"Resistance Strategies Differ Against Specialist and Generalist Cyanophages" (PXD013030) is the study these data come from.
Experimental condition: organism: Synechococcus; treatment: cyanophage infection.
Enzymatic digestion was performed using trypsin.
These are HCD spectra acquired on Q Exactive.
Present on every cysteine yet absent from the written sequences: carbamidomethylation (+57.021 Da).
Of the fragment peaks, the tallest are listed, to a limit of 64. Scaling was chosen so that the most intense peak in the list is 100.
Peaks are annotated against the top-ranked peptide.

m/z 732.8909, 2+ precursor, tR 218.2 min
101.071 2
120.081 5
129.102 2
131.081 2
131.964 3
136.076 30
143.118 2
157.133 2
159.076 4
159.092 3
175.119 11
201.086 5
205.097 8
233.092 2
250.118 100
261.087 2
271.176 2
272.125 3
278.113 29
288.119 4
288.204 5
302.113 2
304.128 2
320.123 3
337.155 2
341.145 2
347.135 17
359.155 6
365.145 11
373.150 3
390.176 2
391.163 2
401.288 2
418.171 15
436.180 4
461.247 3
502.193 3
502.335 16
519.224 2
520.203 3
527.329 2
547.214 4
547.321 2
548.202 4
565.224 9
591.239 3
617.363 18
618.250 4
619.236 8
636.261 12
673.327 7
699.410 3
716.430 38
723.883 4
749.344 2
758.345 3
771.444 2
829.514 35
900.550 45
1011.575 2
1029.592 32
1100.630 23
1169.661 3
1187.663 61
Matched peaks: none made
Possible peptides: no reliable match
Observed mass: 1463.767 Da